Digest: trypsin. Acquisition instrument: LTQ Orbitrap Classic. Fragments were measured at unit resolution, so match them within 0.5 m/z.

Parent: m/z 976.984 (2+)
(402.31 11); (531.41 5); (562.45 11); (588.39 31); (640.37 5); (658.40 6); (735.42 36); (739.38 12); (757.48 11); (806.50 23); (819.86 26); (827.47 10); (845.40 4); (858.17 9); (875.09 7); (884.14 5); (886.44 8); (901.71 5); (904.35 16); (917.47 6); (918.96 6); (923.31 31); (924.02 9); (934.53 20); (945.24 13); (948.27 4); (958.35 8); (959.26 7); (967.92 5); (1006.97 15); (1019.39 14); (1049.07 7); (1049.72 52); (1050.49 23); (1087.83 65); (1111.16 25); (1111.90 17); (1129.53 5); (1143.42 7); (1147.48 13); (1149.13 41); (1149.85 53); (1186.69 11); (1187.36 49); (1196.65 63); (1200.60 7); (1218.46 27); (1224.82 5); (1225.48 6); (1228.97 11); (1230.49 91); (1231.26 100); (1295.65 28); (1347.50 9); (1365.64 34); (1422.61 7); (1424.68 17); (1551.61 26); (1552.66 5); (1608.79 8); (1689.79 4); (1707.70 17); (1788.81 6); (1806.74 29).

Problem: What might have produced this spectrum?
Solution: GELTQEVFDQAFGEGVVK (confident, 99%)

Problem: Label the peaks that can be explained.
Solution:
y4 402.31
y5 531.41
y6 588.39
b6-H2O 640.37
b6 658.40
y7 735.42
b7-H2O 739.38
b7 757.48
y8 806.50
y15 2+ 827.47
y16-H2O 2+ 875.09
y16 2+ 884.14
b8-H2O 886.44
b8 904.35
y9-NH3 917.47
y9 934.53
prec-H2O 2+ 967.92
b9 1019.39
y10 1049.72
b10-H2O 1129.53
b10 1147.48
y11 1196.65
b11-H2O 1200.60
b11 1218.46
y12 1295.65
b12-H2O 1347.50
b12 1365.64
b13 1422.61
y13 1424.68
b14 1551.61
b15 1608.79
b16-H2O 1689.79
b16 1707.70
b17-H2O 1788.81
b17 1806.74